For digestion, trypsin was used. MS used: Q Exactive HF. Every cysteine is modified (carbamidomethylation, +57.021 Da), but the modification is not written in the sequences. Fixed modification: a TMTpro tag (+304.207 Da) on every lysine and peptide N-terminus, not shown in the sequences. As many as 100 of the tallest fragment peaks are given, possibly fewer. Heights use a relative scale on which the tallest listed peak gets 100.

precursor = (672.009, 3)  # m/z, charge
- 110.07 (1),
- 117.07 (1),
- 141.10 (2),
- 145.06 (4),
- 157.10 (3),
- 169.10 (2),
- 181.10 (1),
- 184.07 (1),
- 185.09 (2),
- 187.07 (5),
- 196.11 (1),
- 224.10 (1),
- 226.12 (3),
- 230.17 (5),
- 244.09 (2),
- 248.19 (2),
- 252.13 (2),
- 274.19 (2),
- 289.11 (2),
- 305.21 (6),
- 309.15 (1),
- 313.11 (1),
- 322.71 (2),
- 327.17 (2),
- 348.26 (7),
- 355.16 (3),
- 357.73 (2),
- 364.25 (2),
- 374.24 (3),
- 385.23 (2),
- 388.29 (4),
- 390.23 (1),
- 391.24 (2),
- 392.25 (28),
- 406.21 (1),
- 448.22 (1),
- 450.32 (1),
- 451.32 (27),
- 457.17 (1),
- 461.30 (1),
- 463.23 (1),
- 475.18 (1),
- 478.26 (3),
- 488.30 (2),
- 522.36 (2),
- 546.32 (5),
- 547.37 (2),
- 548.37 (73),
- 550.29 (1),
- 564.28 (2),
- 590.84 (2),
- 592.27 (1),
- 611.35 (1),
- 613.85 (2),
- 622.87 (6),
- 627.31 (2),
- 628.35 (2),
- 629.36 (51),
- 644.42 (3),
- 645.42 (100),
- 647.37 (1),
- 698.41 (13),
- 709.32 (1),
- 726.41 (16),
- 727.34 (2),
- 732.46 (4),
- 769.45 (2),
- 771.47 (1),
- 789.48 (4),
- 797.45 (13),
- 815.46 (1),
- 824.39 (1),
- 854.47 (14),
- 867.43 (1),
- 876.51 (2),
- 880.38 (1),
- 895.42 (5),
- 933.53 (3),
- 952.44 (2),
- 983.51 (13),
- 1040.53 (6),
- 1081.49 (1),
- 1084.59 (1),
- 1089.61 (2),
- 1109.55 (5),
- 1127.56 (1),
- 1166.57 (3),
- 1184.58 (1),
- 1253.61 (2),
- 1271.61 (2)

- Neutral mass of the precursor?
  2013.005 Da [(m/z − 1.00728) × 3].

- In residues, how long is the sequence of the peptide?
  Its length is 15 residues.

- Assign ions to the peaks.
  645.42 (y3) | 548.37 (y2) | 629.36 (b4-H3PO4) | 392.25 (b1) | 451.32 (y1) | 726.41 (b5-H3PO4) | 854.47 (b7-H3PO4) | 983.51 (b8-H3PO4) | 797.45 (b6-H3PO4) | 305.21 (tag ion) | 1040.53 (b9-H3PO4) | 187.07 (internal GE) | 895.42 (b6) | 546.32 (b3) | 789.48 (y5) | 732.46 (y4) | 145.06 (internal GS) | 355.16 (internal PAGE) | 226.12 (internal PAG) | 933.53 (y7) | 157.10 (internal SP-CO) | 876.51 (y6) | 169.10 (internal PA) | 244.09 (internal GEG) | 952.44 (b7) | 727.34 (b4) | 141.10 (internal PA-CO) | 185.09 (internal SP) | 364.25 (a1) | 1271.61 (b12-H3PO4) | 289.11 (internal GSGS) | 357.73 (y4-H2O(2+)) | 867.43 (a6) | 117.07 (internal GS-CO) | 771.47 (y5-H2O) | 709.32 (b4-H2O) | 461.30 (a2) | 1184.58 (b11-H3PO4) | 1127.56 (b10-H3PO4) | 1081.49 (b8) | 824.39 (b5)

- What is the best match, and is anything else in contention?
  SPGT[Phospho]PAGEGSGSPPK
P(correct): 0.99
Other contenders: -